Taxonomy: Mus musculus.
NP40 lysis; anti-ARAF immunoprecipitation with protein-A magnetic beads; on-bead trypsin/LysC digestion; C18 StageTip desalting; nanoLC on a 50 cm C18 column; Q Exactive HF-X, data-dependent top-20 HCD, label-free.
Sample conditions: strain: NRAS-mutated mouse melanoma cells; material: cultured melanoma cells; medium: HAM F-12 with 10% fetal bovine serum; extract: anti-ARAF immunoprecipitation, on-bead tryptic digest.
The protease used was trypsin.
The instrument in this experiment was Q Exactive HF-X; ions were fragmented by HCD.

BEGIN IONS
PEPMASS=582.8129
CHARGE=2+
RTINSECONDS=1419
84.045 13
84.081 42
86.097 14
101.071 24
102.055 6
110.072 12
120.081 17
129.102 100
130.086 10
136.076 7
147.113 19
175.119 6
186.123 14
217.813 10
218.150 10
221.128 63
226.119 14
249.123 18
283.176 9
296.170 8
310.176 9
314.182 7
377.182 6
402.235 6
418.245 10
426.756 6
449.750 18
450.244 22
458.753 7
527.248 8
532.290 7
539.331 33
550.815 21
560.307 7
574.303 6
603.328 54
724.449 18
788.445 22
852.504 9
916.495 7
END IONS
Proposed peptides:
- TFQGKPIM(ox)AR	secure
Modified residues: oxidation on M8 | Formula: C51H85N15O14S | Precursor error: -0.7 ppm | Explained intensity: 62% | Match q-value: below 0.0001 | Organism: Mus musculus
Ion assignments: [(221.128, "a_2"), (603.328, "y_5"), (84.081, "imm. K-NH3"), (539.331, "y_5-CH4SO"), (101.071, "imm. Q"), (450.244, "y_8-NH3^2+"), (788.445, "y_7"), (550.815, "parent-CH4SO^2+"), (724.449, "y_7-CH4SO"), (249.123, "b_2"), (120.081, "imm. F"), (86.097, "imm. L/I"), (84.045, "imm. Q-NH3"), (852.504, "y_8-CH4SO"), (283.176, "int(GKP)"), (458.753, "y_8^2+"), (916.495, "y_8"), (314.182, "int(QGK)"), (532.290, "y_9^2+"), (175.119, "y_1"), (574.303, "parent-NH3^2+"), (377.182, "b_3"), (426.756, "y_8-CH4SO^2+")]